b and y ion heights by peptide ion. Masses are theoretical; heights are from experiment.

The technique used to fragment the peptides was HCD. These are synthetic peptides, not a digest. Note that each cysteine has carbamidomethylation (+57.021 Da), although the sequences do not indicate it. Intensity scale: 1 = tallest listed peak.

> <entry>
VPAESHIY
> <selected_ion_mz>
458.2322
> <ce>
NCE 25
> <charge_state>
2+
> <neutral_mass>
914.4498
m/z        INTENSITY  assignment
--------------------------------
182.08     0.03       y1+
197.13     0.04       b2+
268.17     0.01       b3+
295.17     0.03       y2+
311.15     0.02       b6++
360.17     0.01       y6++
367.70     0.03       b7++
397.21     0.01       b4+
408.70     1.00       y7++
432.22     0.01       y3+
484.24     0.01       b5+
519.26     0.02       y4+
621.30     0.09       b6+
648.30     0.03       y5+
719.34     0.14       y6+
734.38     0.01       b7+
816.39     0.14       y7+

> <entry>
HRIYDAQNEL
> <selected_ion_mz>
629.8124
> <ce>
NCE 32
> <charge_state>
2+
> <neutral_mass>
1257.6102
m/z        INTENSITY  assignment
--------------------------------
132.10     0.10       y1+
294.17     0.27       b2+
343.17     0.28       b5++
375.19     0.06       y3+
378.69     0.21       b6++
407.25     0.08       b3+
442.72     0.87       b7++
499.74     0.67       b8++
564.27     0.39       b9++
570.31     0.25       b4+
685.34     0.95       b5+
756.38     0.70       b6+
884.44     1.00       b7+
998.48     0.52       b8+
1121.56    0.08       y9+
1127.52    0.12       b9+

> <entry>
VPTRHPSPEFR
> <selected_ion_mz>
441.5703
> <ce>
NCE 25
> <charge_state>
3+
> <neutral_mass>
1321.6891
m/z        INTENSITY  assignment
--------------------------------
175.12     0.02       y1+
197.13     0.02       b2+
274.64     0.11       y4++
296.17     0.04       b5++
318.16     0.01       y5++
322.19     0.12       y2+
344.70     0.01       b6++
366.69     0.40       y6++
388.21     0.22       b7++
435.22     0.01       y7++
451.23     0.01       y3+
454.28     0.04       b4+
501.26     0.04       b9++
513.27     0.02       y8++
548.28     0.51       y4+
563.79     0.26       y9++
574.80     0.01       b10++
591.34     0.31       b5+
612.32     1.00       y10++
635.31     0.07       y5+
732.37     0.06       y6+
775.42     0.01       b7+
869.43     0.01       y7+

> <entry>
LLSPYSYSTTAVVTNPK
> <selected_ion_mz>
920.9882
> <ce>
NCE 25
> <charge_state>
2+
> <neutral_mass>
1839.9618
m/z        INTENSITY  assignment
--------------------------------
147.11     0.01       y1+
227.18     0.17       b2+
244.17     0.13       y2+
314.21     0.11       b3+
358.21     0.07       y3+
411.26     0.01       b4+
459.26     0.11       y4+
558.32     0.14       y5+
574.32     0.03       b5+
657.39     0.08       y6+
661.36     0.03       b6+
715.86     0.02       y13++
728.43     0.09       y7+
764.39     1.00       y14++
807.90     0.58       y15++
824.42     0.03       b7+
829.48     0.11       y8+
864.45     0.01       y16++
911.45     0.01       b8+
930.53     0.14       y9+
1017.56    0.34       y10+
1180.62    0.20       y11+
1267.65    0.23       y12+
1283.65    0.01       b12+
1430.72    0.06       y13+
1527.77    0.12       y14+
1614.80    0.06       y15+

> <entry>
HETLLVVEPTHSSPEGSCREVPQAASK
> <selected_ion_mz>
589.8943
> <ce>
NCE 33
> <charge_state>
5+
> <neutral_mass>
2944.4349
m/z        INTENSITY  assignment
--------------------------------
147.11     0.34       y1+
234.14     0.27       y2+
267.11     0.29       b2+
297.67     0.06       b5++
305.18     0.12       y3+
329.19     0.06       y9+++
368.16     0.18       b3+
376.22     0.08       y4+
481.24     0.74       b4+
505.91     0.08       y14+++
573.29     0.09       y10++
594.32     1.00       b5+
601.33     0.19       y6+
609.62     0.41       y17+++
643.30     0.16       y18+++
645.32     0.21       y12++
675.65     0.62       y19+++
693.39     0.43       b6+
709.84     0.05       y13++
718.67     0.09       y20+++
751.69     0.14       y21+++
758.36     0.24       y14++
782.38     0.10       b21+++
801.88     0.23       y15++
845.40     0.32       y16++
913.93     0.11       y17++
1012.98    0.11       y19++

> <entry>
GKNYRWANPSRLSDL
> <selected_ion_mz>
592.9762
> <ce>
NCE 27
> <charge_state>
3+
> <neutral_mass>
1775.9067
m/z        INTENSITY  assignment
--------------------------------
132.10     0.05       y1+
186.12     0.22       b2+
247.13     0.02       y2+
300.17     0.03       b3+
310.17     0.01       b5++
394.22     0.23       y7++
403.21     0.01       b6++
438.73     0.09       b7++
451.24     0.01       y8++
495.75     0.19       b8++
544.28     0.03       b9++
603.35     0.01       y5+
619.33     0.01       b5+
657.85     0.06       y11++
665.84     0.01       b11++
690.38     0.05       y6+
739.38     0.21       y12++
765.90     0.02       b13++
787.43     0.43       y7+
796.40     1.00       y13++
823.41     0.09       b14++
876.45     0.05       b7+
901.47     0.09       y8+
972.51     0.01       y9+
990.49     0.07       b8+
1158.59    0.01       y10+

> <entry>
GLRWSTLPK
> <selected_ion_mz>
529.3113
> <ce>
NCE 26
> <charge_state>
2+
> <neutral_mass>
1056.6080
m/z        INTENSITY  assignment
--------------------------------
147.11     0.04       y1+
244.17     0.88       y2+
327.21     0.02       b3+
351.19     0.01       b6++
357.25     0.02       y3+
407.73     0.01       b7++
444.26     0.01       y7++
456.26     0.04       b8++
458.30     0.01       y4+
513.29     0.01       b4+
545.33     0.01       y5+
600.33     0.01       b5+
701.37     0.09       b6+
731.41     0.02       y6+
814.46     1.00       b7+

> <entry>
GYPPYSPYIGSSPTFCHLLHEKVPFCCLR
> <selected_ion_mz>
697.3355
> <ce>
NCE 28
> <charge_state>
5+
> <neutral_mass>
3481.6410
m/z        INTENSITY  assignment
--------------------------------
175.12     0.08       y1+
221.09     0.13       b2+
288.20     0.04       y2+
318.14     0.05       b3+
426.70     0.32       y6++
476.23     0.05       y7++
540.28     0.04       y8++
570.30     0.07       y13+++
608.26     0.11       y4+
623.64     0.04       y14+++
672.66     0.05       y15+++
673.33     0.29       y10++
729.87     0.12       y11++
738.70     0.80       y17+++
762.35     0.17       b7+
767.71     0.22       y18+++
786.41     0.05       y12++
796.72     0.11       y19+++
815.73     0.31       y20+++
852.39     1.00       y6+
854.94     0.12       y13++
925.41     0.13       b8+
934.96     0.17       y14++
951.45     0.15       y7+
1008.49    0.16       y15++
1059.02    0.07       y16++
1079.55    0.08       y8+
1107.54    0.13       y17++
1223.08    0.10       y20++
1458.73    0.04       y11+

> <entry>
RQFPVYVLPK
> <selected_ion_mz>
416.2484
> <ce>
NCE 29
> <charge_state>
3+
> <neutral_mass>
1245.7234
m/z        INTENSITY  assignment
--------------------------------
147.11     0.11       y1+
216.62     0.02       b3++
244.17     0.62       y2+
265.15     0.03       b4++
285.17     0.21       b2+
357.25     0.16       y3+
408.25     0.02       y7++
432.24     1.00       b3+
456.32     0.08       y4+
619.38     0.22       y5+
628.36     0.20       b5+
718.45     0.03       y6+
791.42     0.03       b6+
815.50     0.01       y7+

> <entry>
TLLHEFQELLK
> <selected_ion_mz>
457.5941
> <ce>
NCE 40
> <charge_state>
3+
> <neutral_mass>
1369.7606
m/z        INTENSITY  assignment
--------------------------------
147.11     0.34       y1+
187.14     1.00       y3++
215.14     0.11       b2+
260.20     0.19       y2+
373.28     0.09       y3+
465.28     0.04       b4+
502.32     0.06       y4+
522.28     0.19       y8++
578.82     0.01       y9++
594.32     0.04       b5+
630.38     0.04       y5+
741.39     0.03       b6+
777.45     0.09       y6+
869.45     0.03       b7+
906.49     0.13       y7+
1043.55    0.02       y8+

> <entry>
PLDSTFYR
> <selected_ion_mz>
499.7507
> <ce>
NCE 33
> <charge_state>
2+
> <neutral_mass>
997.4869
m/z        INTENSITY  assignment
--------------------------------
175.12     0.16       y1+
211.14     0.28       b2+
326.17     0.13       b3+
338.18     0.04       y2+
413.20     0.03       b4+
485.25     0.05       y3+
586.30     0.08       y4+
673.33     0.38       y5+
788.36     1.00       y6+
901.44     0.54       y7+

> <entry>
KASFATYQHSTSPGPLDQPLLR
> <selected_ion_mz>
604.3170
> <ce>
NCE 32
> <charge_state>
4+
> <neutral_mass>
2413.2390
m/z        INTENSITY  assignment
--------------------------------
175.12     0.16       y1+
200.14     0.04       b2+
249.67     0.17       y4++
287.17     0.01       b3+
288.20     0.07       y2+
401.29     0.09       y3+
434.24     0.02       b4+
476.28     0.14       y8++
498.34     0.90       y4+
505.28     0.03       b5+
517.76     0.04       b9++
520.92     0.04       b15+++
553.32     0.02       y10++
561.27     0.05       b10++
606.32     0.03       b6+
611.80     0.06       b11++
626.40     0.23       y5+
655.31     0.24       b12++
732.35     1.00       b14++
741.43     0.42       y6+
769.39     0.02       b7+
823.44     0.03       y15++
837.42     0.05       b16++
854.51     0.10       y7+
894.93     0.03       b17++
897.45     0.03       b8+
951.56     0.02       y8+
1034.51    0.03       b9+
1309.62    0.02       b12+

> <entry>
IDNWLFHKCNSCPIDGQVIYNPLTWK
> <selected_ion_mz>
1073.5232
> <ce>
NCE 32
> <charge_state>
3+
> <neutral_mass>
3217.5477
m/z        INTENSITY  assignment
--------------------------------
147.11     0.20       y1+
229.12     0.19       b2+
333.19     0.35       y2+
343.16     0.51       b3+
434.24     0.41       y3+
529.24     0.42       b4+
547.32     0.06       y4+
642.32     0.12       b5+
644.38     1.00       y5+
758.42     0.36       y6+
788.35     0.14       b12++
822.44     0.13       y14++
836.87     0.13       b13++
893.41     0.05       b14++
921.48     0.52       y7+
926.45     0.19       b7+
950.93     0.12       b15++
1034.57    0.46       y8+
1043.47    0.08       b17++
1054.55    0.12       b8+
1133.64    0.23       y9+
1289.12    0.10       y21++
1318.72    0.27       y11+
1328.62    0.10       b10+
1433.74    0.30       y12+
1575.68    0.11       b12+
1643.88    0.13       y14+